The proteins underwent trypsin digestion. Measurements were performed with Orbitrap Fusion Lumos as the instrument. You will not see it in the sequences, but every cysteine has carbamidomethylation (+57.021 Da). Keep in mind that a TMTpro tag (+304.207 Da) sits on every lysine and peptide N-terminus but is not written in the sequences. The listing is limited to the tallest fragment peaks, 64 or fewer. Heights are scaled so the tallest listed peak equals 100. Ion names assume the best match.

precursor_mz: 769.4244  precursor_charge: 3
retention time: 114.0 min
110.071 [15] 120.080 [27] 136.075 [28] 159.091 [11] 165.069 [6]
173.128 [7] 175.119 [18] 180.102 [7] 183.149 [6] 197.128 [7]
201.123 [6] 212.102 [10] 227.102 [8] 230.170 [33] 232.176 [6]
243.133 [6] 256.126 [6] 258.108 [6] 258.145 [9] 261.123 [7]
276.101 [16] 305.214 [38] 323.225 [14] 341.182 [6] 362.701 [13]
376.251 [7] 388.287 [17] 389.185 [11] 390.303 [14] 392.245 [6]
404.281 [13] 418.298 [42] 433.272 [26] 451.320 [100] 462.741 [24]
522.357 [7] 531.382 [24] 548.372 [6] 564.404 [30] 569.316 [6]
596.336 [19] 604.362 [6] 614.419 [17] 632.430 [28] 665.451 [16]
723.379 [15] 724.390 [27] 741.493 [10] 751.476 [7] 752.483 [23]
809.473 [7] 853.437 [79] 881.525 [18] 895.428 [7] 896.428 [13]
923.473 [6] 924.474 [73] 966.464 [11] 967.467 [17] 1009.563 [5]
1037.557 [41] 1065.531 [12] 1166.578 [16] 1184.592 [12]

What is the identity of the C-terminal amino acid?
Residue: lysine (K).

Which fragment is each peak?
451.320 is y(1), 564.404 is y(2), 665.451 is y(3), 752.483 is y(4), 881.525 is y(5), 433.272 is b(1), 596.336 is b(2), 724.390 is b(3), 853.437 is b(4), 924.474 is b(5), 1037.557 is b(6), 1184.592 is b(7), 1166.578 is b(7)-H2O, 1009.563 is a(6), 243.133 is int LE, 258.108 is int QE, 276.101 is int M(+15.99)Q, 389.185 is int LM(+15.99)Q, 136.075 is imm Y, 305.214 is whole tag

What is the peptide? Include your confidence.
{"QYQEALM(+15.99)QLESTLK": "99%"}